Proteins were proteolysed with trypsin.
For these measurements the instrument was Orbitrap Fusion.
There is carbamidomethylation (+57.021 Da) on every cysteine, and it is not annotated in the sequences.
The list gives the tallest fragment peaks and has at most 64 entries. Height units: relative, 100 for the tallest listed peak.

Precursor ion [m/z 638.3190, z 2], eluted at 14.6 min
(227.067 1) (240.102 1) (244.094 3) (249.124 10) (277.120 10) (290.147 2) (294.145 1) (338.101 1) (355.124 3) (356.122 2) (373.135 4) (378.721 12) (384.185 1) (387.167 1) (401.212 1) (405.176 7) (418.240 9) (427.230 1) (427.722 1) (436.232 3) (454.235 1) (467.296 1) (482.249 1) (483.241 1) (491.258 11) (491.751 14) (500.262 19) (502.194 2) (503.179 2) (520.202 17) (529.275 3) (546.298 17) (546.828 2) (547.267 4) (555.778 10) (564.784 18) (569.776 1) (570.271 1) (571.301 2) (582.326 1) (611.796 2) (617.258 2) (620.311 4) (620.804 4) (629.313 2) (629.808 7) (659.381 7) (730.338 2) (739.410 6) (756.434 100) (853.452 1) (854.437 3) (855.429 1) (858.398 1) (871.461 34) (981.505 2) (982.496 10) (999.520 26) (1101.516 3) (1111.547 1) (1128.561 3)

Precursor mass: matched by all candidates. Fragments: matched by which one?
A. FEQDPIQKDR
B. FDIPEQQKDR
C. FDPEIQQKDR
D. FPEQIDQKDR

Option A.

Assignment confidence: almost certain
Annotated peaks: y2 (290.147), y3 (418.240), y4 (546.298), y5 (659.381), y6 (756.434), y6++ (378.721), y7 (871.461), y7++ (436.232), y8 (999.520), y8++ (500.262), y9 (1128.561), y9++ (564.784), b2 (277.120), b3 (405.176), b4 (520.202), b5 (617.258), b6 (730.338), b7 (858.398), b9 (1101.516), y3-NH3 (401.212), y4-NH3 (529.275), y6-NH3 (739.410), y7-H2O (853.452), y7-NH3 (854.437), y7-H2O++ (427.230), y7-NH3++ (427.722), y8-H2O (981.505), y8-NH3 (982.496), y8-H2O++ (491.258), y8-NH3++ (491.751), y9-NH3 (1111.547), y9-H2O++ (555.778), b3-H2O (387.167), b4-H2O (502.194), b4-NH3 (503.179), a2 (249.124), prec-H2O++ (629.313), prec-NH3++ (629.808), int. QD (244.094), int. EQD-H2O (355.124), int. EQD (373.135), int. PIQK (467.296), int. PIQKD (582.326)